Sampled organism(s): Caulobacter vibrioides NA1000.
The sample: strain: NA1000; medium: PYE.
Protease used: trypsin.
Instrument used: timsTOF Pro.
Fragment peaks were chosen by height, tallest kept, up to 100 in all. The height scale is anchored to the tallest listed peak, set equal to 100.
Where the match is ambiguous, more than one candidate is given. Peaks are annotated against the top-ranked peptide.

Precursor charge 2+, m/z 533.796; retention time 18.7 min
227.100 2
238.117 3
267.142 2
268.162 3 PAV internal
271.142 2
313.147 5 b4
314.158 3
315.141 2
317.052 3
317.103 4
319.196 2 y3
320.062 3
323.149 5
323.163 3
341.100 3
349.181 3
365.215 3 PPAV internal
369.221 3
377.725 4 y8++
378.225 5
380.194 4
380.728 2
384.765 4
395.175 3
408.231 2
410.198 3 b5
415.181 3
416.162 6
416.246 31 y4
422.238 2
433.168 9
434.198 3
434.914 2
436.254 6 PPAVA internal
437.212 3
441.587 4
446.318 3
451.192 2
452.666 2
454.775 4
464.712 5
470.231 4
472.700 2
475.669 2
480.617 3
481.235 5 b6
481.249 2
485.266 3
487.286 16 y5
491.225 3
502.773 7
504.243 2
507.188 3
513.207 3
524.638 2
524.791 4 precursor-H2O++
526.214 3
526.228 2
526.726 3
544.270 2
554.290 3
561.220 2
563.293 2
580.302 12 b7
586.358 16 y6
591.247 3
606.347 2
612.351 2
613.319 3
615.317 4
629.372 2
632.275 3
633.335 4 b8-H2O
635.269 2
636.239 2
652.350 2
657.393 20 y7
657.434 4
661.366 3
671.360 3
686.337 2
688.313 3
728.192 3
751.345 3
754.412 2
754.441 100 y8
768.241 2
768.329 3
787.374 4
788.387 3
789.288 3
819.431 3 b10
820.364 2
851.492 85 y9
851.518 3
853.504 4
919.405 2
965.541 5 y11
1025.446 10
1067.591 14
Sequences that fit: {"TGGPPAVAPATK": "secure"}
Cleavages seen: 9 of 11
Protein: histidine kinase (CCNA_03675, A0A0H3CCT3)
Residues: 415-426
Organism: Caulobacter vibrioides
Termini: one end was not made by the enzyme
Order not shown by the fragments: T11-K12